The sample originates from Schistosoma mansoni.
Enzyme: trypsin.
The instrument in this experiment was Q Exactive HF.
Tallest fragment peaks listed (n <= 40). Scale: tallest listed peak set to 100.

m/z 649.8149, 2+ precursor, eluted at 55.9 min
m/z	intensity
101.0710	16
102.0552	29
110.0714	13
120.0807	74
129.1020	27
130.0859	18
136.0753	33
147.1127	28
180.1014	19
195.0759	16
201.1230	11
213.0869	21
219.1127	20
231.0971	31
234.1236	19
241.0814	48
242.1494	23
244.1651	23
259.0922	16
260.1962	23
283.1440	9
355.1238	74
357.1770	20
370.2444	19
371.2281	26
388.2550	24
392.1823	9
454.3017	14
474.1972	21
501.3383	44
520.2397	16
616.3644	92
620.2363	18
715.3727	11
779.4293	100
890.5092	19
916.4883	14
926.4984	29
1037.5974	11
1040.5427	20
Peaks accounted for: 147.1127 is y1+, 260.1962 is y2+, 388.2550 is y3+, 501.3383 is y4+, 616.3644 is y5+, 779.4293 is y6+, 926.4984 is y7+, 1040.5427 is y8+, 259.0922 is b2+, 129.1020 is y1-H2O+, 130.0859 is y1-NH3+, 370.2444 is y3-H2O+, 371.2281 is y3-NH3+, 241.0814 is b2-H2O+, 355.1238 is b3-H2O+, 102.0552 is a1+, 231.0971 is a2+, 242.1494 is int IQ, 357.1770 is int DIQ, 392.1823 is int YDI, 520.2397 is int YDIQ, 101.0710 is Imm-Q, 120.0807 is Imm-F, 136.0753 is Imm-Y
Suggested sequence: EENFYDIQLK, probability 0.99
Elemental formula: C59H87N13O20; Theoretical neutral mass: 1297.6190 Da; Bond coverage: 8 of 9; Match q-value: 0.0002; Measured neutral mass: 1297.615 Da; Residues the ladder does not order: none